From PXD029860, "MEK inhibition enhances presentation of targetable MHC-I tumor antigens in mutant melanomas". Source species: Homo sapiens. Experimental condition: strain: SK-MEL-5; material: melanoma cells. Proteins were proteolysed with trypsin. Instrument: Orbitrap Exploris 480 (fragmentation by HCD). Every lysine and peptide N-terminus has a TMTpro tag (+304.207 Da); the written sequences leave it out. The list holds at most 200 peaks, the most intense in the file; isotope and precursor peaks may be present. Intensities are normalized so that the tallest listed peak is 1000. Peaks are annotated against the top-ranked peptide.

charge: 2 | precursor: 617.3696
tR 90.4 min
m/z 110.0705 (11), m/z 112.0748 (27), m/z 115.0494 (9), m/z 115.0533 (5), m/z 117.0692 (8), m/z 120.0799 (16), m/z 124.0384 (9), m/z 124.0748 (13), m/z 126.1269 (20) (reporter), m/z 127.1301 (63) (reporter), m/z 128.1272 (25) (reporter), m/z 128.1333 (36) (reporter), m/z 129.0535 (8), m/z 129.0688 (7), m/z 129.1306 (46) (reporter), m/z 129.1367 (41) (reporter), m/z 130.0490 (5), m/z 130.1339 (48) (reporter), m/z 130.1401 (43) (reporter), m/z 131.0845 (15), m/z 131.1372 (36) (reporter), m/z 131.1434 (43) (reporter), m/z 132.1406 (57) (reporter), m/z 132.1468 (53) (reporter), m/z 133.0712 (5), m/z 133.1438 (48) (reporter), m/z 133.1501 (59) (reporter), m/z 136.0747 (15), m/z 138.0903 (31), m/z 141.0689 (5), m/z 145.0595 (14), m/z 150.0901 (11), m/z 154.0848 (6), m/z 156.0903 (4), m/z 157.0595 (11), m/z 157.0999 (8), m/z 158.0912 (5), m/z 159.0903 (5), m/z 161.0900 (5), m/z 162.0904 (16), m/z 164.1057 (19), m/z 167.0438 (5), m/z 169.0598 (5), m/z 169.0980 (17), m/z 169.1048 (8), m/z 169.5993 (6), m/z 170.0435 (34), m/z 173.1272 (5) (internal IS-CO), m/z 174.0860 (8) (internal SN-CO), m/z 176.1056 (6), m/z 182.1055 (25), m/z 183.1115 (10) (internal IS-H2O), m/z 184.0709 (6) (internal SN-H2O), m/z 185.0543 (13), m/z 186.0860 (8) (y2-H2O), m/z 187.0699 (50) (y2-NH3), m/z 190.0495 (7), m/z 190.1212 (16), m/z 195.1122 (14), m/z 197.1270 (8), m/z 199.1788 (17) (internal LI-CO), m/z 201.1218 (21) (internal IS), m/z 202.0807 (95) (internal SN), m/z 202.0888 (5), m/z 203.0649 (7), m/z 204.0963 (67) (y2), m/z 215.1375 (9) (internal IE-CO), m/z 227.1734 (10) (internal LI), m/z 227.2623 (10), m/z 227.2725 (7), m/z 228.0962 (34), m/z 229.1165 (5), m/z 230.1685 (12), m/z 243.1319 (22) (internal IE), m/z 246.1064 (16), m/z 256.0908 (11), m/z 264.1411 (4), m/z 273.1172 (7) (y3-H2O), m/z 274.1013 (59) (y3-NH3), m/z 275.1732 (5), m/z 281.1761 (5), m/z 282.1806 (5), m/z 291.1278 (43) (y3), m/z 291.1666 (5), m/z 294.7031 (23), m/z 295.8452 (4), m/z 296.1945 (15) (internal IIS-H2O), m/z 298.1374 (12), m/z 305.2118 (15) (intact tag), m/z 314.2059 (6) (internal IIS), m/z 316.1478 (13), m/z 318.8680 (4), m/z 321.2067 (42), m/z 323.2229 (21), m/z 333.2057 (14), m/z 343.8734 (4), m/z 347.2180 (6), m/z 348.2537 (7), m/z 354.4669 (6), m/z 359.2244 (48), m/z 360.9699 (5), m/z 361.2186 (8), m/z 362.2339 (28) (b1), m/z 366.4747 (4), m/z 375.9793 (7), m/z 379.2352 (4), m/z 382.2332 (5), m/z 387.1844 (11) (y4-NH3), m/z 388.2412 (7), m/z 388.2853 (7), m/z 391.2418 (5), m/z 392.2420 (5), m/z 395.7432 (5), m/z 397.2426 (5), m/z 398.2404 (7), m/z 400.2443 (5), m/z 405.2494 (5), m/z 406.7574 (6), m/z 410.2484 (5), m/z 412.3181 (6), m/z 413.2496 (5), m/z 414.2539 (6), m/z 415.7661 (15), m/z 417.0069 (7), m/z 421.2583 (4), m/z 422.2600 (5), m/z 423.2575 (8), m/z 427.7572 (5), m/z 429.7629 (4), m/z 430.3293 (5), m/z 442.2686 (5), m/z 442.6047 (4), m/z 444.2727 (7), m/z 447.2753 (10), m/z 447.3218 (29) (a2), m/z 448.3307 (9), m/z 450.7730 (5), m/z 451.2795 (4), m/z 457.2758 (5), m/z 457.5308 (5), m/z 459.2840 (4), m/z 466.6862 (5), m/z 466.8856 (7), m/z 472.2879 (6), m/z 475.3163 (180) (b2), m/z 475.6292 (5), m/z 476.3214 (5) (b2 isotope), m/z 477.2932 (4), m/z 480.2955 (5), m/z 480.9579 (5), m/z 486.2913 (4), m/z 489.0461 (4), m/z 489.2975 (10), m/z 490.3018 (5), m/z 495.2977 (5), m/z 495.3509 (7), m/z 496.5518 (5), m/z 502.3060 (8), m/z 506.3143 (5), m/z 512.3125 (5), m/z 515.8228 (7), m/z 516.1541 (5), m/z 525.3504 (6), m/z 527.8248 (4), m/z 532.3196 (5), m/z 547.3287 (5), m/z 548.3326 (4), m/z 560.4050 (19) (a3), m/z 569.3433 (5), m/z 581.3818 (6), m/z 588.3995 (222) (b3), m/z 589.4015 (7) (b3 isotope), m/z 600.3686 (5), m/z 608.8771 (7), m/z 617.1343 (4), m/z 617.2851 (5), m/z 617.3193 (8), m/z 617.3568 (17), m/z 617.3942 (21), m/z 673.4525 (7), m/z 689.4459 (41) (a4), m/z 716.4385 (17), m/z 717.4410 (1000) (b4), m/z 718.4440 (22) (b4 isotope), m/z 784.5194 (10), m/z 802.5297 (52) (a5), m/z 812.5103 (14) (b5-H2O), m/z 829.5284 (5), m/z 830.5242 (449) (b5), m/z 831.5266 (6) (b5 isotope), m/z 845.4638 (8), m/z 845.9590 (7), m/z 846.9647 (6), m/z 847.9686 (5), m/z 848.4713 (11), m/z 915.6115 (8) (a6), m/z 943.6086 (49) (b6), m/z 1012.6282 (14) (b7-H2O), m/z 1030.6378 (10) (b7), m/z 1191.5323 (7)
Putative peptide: GLIEIISNA, probability 99%
Calculated mass: 1232.7301 Da
Precursor error: -4.4 ppm
Bonds covered: 7 of 8
From protein: U5 small nuclear ribonucleoprotein 200 kDa helicase (SNRNP200, O75643)
Protein positions: 1844-1852
Taxon: Homo sapiens
Observed mass: 1232.725 Da
Order not fixed by the main ion series: N8-A9